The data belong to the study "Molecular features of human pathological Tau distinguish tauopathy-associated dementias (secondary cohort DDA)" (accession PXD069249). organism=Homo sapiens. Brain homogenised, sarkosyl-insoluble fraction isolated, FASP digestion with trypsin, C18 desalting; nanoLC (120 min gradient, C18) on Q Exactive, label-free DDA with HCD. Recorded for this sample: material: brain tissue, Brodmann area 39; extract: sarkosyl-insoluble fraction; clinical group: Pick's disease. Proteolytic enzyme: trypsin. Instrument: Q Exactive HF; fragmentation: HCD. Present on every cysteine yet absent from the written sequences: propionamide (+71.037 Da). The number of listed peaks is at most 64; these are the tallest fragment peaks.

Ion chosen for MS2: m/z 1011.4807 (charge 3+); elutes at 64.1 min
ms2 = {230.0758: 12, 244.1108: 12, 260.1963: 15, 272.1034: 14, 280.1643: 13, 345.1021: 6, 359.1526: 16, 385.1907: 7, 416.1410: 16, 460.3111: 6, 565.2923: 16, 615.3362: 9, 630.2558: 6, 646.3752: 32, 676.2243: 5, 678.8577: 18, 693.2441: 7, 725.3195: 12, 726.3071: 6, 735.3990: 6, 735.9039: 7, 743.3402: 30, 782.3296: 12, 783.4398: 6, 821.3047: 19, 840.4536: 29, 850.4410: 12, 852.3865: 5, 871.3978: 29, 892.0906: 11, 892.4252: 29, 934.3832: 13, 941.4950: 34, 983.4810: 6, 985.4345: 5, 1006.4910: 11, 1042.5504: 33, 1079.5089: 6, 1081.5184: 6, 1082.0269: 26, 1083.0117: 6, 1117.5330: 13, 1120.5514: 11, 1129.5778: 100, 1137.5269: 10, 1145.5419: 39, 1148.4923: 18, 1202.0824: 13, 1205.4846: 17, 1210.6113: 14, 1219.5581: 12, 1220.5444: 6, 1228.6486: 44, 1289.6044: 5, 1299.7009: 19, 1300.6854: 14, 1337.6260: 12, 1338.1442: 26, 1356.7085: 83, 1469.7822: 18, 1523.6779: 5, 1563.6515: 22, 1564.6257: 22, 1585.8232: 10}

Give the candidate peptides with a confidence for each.
VGDSPCLGAGGYADNDIGAVSTTGHGESILK
Confidence in the match: 0.99
Also possible: nothing close

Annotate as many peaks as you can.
{"230.0758": "internal-DN", "244.1108": "internal-PC-CO", "260.1963": "y(2)", "272.1034": "internal-PC", "345.1021": "internal-DND", "359.1526": "b(4)", "385.1907": "internal-PCL", "416.1410": "internal-ADND", "460.3111": "y(4)", "565.2923": "y(11)++", "630.2558": "b(6)", "646.3752": "y(6)", "678.8577": "y(14)++", "725.3195": "b(7)-H2O", "735.3990": "y(15)++", "735.9039": "y(15)++ M+1", "743.3402": "b(7)", "783.4398": "y(7)", "840.4536": "y(8)", "871.3978": "b(9)", "941.4950": "y(9)", "985.4345": "b(11)", "1042.5504": "y(10)", "1081.5184": "y(22)++", "1129.5778": "y(11)", "1145.5419": "y(24)++", "1148.4923": "b(12)", "1202.0824": "y(25)++", "1219.5581": "b(13)", "1228.6486": "y(12)", "1299.7009": "y(13)", "1337.6260": "y(27)++", "1356.7085": "y(14)", "1469.7822": "y(15)", "1563.6515": "b(16)"}

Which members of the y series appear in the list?
y2, y4, y6, y7, y8, y9, y10, y11, y12, y13, y14, y15, y22, y24, y25 and y27.

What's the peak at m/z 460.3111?
For m/z 460.3111, the assignment is y(4): the last 4 residues (SILK), charge 1+.